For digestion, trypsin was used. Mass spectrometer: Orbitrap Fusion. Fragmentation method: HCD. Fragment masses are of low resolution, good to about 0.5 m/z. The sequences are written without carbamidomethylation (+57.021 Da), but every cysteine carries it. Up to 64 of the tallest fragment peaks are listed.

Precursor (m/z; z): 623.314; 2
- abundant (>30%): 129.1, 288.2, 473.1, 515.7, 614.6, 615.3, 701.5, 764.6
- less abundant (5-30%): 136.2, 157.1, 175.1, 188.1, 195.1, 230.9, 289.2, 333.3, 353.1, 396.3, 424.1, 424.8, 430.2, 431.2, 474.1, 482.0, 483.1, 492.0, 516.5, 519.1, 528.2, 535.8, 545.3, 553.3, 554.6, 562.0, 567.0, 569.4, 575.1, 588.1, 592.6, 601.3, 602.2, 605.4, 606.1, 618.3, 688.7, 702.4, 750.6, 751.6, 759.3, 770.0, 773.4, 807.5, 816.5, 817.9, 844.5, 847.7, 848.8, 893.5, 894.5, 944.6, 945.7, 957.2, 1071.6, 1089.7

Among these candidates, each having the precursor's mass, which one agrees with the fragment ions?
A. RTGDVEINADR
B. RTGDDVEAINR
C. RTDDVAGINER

Answer: B
In terms of matched b and y ions, the counts are 8 for A, 14 for B and 6 for C.

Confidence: 99%
Marked peaks: precursor-H2O++ = 614.6, y(6) = 701.5, a(1) = 129.1, b(5) = 545.3, b(7) = 773.4, b(4) = 430.2, y(1) = 175.1, y(7) = 816.5, b(10) = 1071.6, b(8) = 844.5, y(1)-H2O = 157.1, y(6) M+1 = 702.4, b(5)-NH3 = 528.2, y(10) = 1089.7